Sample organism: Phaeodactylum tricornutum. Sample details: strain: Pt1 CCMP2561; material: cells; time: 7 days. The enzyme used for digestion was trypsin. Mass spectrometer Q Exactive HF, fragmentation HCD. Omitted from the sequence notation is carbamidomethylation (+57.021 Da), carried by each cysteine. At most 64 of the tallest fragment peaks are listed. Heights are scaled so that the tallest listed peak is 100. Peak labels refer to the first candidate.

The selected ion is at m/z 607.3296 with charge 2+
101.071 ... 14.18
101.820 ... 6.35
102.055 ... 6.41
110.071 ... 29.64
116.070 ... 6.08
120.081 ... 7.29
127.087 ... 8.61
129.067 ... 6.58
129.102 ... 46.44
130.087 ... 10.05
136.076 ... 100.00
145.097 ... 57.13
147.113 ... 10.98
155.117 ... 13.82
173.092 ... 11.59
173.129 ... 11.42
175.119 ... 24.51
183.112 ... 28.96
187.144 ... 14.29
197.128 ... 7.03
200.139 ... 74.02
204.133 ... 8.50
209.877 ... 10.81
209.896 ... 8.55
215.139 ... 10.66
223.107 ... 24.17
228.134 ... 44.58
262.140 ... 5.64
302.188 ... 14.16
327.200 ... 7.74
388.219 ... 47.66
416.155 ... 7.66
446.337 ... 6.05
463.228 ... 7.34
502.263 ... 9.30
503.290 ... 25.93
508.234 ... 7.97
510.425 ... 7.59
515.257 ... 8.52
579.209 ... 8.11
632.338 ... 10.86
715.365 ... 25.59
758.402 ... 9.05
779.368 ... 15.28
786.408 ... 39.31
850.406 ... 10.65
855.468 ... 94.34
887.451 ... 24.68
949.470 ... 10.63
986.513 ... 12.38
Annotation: 147.113 (y1) | 204.133 (y2) | 388.219 (y4) | 502.263 (y5) | 887.451 (y9) | 986.513 (y10) | 228.134 (b2) | 327.200 (b3) | 129.102 (y1-H2O) | 130.087 (y1-NH3) | 200.139 (a2) | 101.071 (imm Q)
Putative peptide: NIVSGQINPSGK
Assignment confidence: low
Also possible: NLVSGQINPSGK (low)
I/L variants: identical fragment masses.